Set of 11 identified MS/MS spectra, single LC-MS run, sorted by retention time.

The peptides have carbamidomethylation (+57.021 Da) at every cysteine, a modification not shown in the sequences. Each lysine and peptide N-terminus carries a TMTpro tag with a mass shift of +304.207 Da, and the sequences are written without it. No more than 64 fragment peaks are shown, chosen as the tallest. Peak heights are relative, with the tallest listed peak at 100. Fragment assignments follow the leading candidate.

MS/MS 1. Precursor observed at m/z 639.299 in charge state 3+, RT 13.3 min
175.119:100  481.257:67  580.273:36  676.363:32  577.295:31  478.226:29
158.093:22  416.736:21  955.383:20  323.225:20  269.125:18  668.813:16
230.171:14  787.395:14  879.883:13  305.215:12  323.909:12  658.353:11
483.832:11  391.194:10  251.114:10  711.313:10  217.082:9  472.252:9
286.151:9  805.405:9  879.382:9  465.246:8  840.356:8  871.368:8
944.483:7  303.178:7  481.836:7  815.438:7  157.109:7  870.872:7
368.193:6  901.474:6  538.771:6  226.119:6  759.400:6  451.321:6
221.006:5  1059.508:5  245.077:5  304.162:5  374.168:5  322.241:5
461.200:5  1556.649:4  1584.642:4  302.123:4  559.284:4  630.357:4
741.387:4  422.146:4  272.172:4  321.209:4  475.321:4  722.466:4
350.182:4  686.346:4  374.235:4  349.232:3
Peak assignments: 157.109: y1-H2O+; 158.093: y1-NH3+; 175.119: y1+; 217.082: internal-SE; 245.077: internal-ED; 286.151: y2-H2O+; 304.162: y2+; 305.215: tag ion; 374.168: y3-NH3+; 391.194: y3+; 416.736: y7++; 461.200: y4-NH3+; 465.246: b1+; 472.252: y8-H2O++; 478.226: y4+; 481.257: y8++; 538.771: y9++; 559.284: y5-H2O+; 577.295: y5+; 580.273: b2+; 658.353: y6-H2O+; 668.813: y11++; 676.363: y6+; 711.313: b3+; 815.438: y7-NH3+; 840.356: b4+; 944.483: y8-NH3+; 955.383: b5+; 1059.508: y9-NH3+
Proposed peptide: CDMEDERVVSSER
Probability correct: 0.99

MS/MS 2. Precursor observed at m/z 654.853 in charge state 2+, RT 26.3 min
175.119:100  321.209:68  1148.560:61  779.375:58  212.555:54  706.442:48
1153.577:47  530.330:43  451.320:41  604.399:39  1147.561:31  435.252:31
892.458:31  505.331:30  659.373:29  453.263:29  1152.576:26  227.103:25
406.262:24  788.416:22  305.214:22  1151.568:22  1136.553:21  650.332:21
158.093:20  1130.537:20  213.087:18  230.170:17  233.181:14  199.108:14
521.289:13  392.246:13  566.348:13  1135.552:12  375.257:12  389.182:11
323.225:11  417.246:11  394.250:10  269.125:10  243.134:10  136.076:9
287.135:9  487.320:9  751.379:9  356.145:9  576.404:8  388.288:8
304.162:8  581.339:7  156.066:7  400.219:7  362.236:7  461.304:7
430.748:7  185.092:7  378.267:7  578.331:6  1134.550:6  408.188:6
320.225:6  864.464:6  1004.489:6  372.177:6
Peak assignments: 158.093: y1-NH3+; 175.119: y1+; 287.135: y2-NH3+; 304.162: y2+; 305.214: tag ion; 372.177: internal-EEL; 392.246: b1+; 400.219: y3-NH3+; 417.246: y3+; 521.289: b2+; 530.330: y4+; 650.332: b3+; 659.373: y5+; 751.379: a4+; 779.375: b4+; 788.416: y6+; 864.464: a5+; 892.458: b5+
Proposed peptide: SEEELLER
Probability correct: 0.99

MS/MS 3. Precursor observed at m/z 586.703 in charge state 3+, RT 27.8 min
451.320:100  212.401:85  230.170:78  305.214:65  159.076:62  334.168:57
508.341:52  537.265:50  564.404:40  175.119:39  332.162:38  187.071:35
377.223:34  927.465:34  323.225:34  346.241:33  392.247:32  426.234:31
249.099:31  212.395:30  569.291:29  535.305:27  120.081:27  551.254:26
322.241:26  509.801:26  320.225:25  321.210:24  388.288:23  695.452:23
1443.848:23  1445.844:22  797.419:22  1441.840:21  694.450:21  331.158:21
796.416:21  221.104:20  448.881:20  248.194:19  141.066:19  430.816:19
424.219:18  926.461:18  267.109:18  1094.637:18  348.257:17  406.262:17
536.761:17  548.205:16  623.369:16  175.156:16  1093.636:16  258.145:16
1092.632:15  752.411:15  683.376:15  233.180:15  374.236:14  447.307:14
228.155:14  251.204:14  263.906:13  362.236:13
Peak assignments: 305.214: tag ion; 447.307: b3++; 451.320: y1+; 508.341: y2+; 623.369: y3+; 752.411: y4+
Proposed peptide: KGVLEDGK
Probability correct: 0.90

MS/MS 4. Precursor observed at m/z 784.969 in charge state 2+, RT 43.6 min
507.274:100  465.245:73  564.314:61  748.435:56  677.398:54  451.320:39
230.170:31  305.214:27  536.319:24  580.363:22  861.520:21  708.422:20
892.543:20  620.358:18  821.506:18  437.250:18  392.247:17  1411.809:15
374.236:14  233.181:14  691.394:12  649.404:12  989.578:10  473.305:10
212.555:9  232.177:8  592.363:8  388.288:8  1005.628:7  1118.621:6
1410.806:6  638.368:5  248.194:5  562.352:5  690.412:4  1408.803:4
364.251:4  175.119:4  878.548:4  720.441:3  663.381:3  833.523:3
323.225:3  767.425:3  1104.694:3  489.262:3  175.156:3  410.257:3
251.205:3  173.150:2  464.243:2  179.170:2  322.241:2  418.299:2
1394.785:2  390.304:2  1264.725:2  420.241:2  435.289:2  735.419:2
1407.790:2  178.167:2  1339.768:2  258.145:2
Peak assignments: 305.214: tag ion; 437.250: a1+; 451.320: y1+; 465.245: b1+; 536.319: a2+; 562.352: y2-H2O+; 564.314: b2+; 580.363: y2+; 649.404: a3+; 677.398: b3+; 690.412: y3-H2O+; 691.394: y3-NH3+; 708.422: y3+; 720.441: a4+; 748.435: b4+; 821.506: y4+; 833.523: a5+; 861.520: b5+; 892.543: y5+; 989.578: b6+; 1005.628: y6+; 1104.694: y7+; 1118.621: b7+
Proposed peptide: CVIALQEK
Probability correct: 0.99

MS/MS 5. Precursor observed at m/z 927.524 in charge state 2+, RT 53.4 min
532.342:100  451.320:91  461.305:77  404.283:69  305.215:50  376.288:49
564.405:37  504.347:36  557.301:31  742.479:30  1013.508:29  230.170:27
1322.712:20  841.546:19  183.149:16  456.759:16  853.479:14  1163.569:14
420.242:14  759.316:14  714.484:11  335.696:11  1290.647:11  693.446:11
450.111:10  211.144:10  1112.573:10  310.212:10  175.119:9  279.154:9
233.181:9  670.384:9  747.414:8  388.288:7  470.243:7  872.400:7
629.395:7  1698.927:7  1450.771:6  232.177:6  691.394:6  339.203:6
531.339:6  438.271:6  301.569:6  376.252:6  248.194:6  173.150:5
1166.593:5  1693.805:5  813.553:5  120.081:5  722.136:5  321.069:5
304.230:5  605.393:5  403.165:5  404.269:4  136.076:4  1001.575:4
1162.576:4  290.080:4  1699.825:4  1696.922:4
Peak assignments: 183.149: internal-PL-CO; 211.144: internal-PL; 290.080: internal-CE; 305.215: tag ion; 310.212: internal-PLV; 321.069: internal-CC; 339.203: internal-GAPL; 376.288: a1+; 403.165: internal-CEI; 404.283: b1+; 450.111: internal-CCE; 451.320: y1+; 461.305: b2+; 470.243: internal-PLVC; 504.347: a3+; 532.342: b3+; 564.405: y2+; 629.395: b4+; 693.446: y3+; 714.484: a5+; 742.479: b5+; 759.316: internal-PLVCCE; 813.553: a6+; 841.546: b6+; 853.479: y4+; 1001.575: b7+; 1013.508: y5+; 1112.573: y6+; 1290.647: b9+; 1322.712: y8+; 1450.771: y10+
Proposed peptide: VGAPLVCCEIK
Probability correct: 0.99

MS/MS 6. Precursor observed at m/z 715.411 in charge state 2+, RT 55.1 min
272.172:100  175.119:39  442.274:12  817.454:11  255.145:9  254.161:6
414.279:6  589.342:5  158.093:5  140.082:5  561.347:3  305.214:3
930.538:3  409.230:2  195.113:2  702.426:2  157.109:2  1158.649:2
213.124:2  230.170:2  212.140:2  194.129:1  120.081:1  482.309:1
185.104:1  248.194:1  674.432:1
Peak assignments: 120.081: Imm-F; 157.109: y1-H2O+; 158.093: y1-NH3+; 175.119: y1+; 254.161: y2-H2O+; 255.145: y2-NH3+; 272.172: y2+; 305.214: tag ion; 409.230: b4++; 414.279: a1+; 442.274: b1+; 561.347: a2+; 589.342: b2+; 674.432: a3+; 702.426: b3+; 817.454: b4+; 930.538: b5+; 1158.649: b7+
Proposed peptide: HFLDIIDPR
Probability correct: 0.99

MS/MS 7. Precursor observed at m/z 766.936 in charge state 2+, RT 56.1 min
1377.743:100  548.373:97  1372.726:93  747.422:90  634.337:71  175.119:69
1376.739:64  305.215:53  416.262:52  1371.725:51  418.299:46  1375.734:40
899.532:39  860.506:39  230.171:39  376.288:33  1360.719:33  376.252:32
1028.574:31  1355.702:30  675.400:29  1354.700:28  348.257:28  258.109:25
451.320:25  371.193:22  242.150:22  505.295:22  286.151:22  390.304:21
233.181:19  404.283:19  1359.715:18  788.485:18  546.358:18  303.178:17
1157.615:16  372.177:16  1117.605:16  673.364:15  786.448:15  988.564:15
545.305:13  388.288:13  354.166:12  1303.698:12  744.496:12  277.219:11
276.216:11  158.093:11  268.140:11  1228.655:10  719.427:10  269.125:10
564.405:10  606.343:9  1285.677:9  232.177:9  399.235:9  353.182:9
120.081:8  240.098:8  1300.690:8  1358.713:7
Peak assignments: 158.093: y1-NH3+; 175.119: y1+; 286.151: y2-NH3+; 303.178: y2+; 305.215: tag ion; 348.257: a1+; 353.182: internal-IQE-H2O; 354.166: internal-EEL-H2O; 371.193: internal-IQE; 372.177: internal-EEL; 376.252: b1+; 399.235: y3-NH3+; 416.262: y3+; 505.295: b2+; 545.305: y4+; 606.343: a3+; 634.337: b3+; 673.364: y5+; 719.427: a4+; 747.422: b4+; 786.448: y6+; 860.506: b5+; 899.532: y7+; 988.564: b6+; 1028.574: y8+; 1117.605: b7+; 1157.615: y9+
Proposed peptide: AEELIQEIQR
Probability correct: 0.99

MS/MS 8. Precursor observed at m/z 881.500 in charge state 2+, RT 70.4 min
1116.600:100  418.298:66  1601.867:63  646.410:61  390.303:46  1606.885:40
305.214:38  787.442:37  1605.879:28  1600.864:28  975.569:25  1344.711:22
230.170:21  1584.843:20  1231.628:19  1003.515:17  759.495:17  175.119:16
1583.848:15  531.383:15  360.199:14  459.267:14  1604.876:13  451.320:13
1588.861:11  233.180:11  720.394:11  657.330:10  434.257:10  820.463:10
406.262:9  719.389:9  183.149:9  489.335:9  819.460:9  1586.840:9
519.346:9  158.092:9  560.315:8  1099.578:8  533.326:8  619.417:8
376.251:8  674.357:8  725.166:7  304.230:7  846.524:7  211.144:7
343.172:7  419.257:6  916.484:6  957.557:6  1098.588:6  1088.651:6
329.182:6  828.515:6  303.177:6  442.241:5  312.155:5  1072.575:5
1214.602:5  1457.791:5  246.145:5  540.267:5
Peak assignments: 158.092: y1-NH3+; 175.119: y1+; 303.177: y3+; 305.214: tag ion; 329.182: internal-LNT; 343.172: y4-NH3+; 360.199: y4+; 390.303: a1+; 418.298: b1+; 442.241: y5-NH3+; 459.267: y5+; 531.383: b2+; 560.315: y6+; 646.410: b3+; 657.330: y7-NH3+; 674.357: y7+; 759.495: b4+; 787.442: y8+; 828.515: b5-H2O+; 846.524: b5+; 916.484: y9+; 957.557: b6-H2O+; 975.569: b6+; 1003.515: y10+; 1088.651: b7+; 1098.588: y11-H2O+; 1099.578: y11-NH3+; 1116.600: y11+; 1214.602: y12-NH3+; 1231.628: y12+; 1344.711: y13+
Proposed peptide: LLDISELNTVGAGR
Probability correct: 0.90

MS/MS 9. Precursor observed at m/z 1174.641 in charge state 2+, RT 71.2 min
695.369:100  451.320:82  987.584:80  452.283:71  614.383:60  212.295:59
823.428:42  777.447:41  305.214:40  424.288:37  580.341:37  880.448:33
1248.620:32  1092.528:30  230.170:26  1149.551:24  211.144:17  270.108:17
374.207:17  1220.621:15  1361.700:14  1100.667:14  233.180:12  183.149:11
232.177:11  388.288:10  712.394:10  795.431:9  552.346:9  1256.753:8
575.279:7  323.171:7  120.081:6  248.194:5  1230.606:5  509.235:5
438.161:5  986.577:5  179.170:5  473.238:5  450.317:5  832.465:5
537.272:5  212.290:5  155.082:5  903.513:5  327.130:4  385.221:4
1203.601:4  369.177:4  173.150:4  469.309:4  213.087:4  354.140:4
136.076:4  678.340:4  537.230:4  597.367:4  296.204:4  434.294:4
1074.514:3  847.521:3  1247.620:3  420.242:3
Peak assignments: 120.081: Imm-F; 136.076: Imm-Y; 155.082: internal-GP; 183.149: internal-LP-CO; 211.144: internal-LP; 213.087: internal-PD; 270.108: internal-GPD; 305.214: tag ion; 327.130: internal-GPDG; 369.177: internal-PDGV; 374.207: internal-PLY; 424.288: a1+; 434.294: y1-NH3+; 451.320: y1+; 452.283: b1+; 537.272: internal-PLYY; 552.346: a2+; 580.341: b2+; 614.383: y2+; 678.340: b3-NH3+; 695.369: b3+; 777.447: y3+; 795.431: a4+; 823.428: b4+; 880.448: b5+; 987.584: y5+; 1074.514: b7-H2O+; 1092.528: b7+; 1100.667: y6+; 1149.551: b8+; 1220.621: a9+; 1230.606: b9-H2O+; 1248.620: b9+; 1256.753: y8+; 1361.700: b10+
Proposed peptide: FQDQGPDGVLPLYYK
Probability correct: 0.99

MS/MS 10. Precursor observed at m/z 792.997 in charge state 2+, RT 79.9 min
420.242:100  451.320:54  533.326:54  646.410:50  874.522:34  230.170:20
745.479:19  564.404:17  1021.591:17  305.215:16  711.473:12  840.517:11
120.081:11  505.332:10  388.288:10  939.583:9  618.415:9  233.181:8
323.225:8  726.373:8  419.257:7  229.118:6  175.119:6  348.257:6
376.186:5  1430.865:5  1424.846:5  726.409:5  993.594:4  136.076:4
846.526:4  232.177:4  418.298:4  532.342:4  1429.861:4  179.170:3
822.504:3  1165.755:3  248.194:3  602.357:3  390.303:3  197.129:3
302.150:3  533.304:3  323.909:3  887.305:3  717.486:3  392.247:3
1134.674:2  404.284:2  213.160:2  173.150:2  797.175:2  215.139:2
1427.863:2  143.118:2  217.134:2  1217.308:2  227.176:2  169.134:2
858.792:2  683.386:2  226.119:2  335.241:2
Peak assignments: 120.081: Imm-F; 213.160: internal-IV; 227.176: internal-II; 229.118: internal-VE; 305.215: tag ion; 376.186: internal-VEF; 392.247: a1+; 420.242: b1+; 451.320: y1+; 505.332: a2+; 533.326: b2+; 564.404: y2+; 618.415: a3+; 646.410: b3+; 711.473: y3+; 717.486: a4+; 745.479: b4+; 822.504: y4-H2O+; 840.517: y4+; 846.526: a5+; 874.522: b5+; 939.583: y5+; 993.594: a6+; 1021.591: b6+; 1134.674: b7+; 1165.755: y7+
Proposed peptide: DIIVEFIK
Probability correct: 0.99

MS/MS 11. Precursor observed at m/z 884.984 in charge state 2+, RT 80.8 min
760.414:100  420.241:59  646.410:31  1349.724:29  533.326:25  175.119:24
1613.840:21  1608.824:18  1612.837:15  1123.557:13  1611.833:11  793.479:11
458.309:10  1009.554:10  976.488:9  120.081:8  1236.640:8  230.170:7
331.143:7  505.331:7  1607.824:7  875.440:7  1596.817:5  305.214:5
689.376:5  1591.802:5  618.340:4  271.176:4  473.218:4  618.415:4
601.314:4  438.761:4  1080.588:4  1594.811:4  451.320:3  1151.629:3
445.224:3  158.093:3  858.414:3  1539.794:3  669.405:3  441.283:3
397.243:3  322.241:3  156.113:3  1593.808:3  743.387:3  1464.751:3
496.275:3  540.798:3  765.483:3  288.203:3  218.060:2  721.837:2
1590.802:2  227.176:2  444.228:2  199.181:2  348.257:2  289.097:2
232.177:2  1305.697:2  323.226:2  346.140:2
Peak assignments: 120.081: Imm-F; 158.093: y1-NH3+; 175.119: y1+; 199.181: internal-LL-CO; 218.060: internal-CG; 227.176: internal-LL; 271.176: y2-NH3+; 288.203: y2+; 289.097: internal-ACG; 305.214: tag ion; 331.143: internal-CGL; 420.241: b1+; 441.283: y4-NH3+; 444.228: internal-CGLL; 458.309: y4+; 505.331: a2+; 533.326: b2+; 601.314: y5-NH3+; 618.340: y5+; 618.415: a3+; 646.410: b3+; 689.376: y6+; 743.387: y7-NH3+; 760.414: y7+; 765.483: a4+; 793.479: b4+; 858.414: y8-NH3+; 875.440: y8+; 976.488: y9+; 1009.554: b6+; 1080.588: b7+; 1123.557: y10+; 1151.629: b8+; 1236.640: y11+; 1349.724: y12+
Proposed peptide: DLLFTDAACGLLR
Probability correct: 0.99

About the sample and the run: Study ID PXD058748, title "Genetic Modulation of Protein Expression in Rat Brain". The origin of the sample is Rattus norvegicus. Recorded for this sample: material: whole brain. Protein cleavage by trypsin. How were the spectra acquired? On Orbitrap Fusion, using HCD.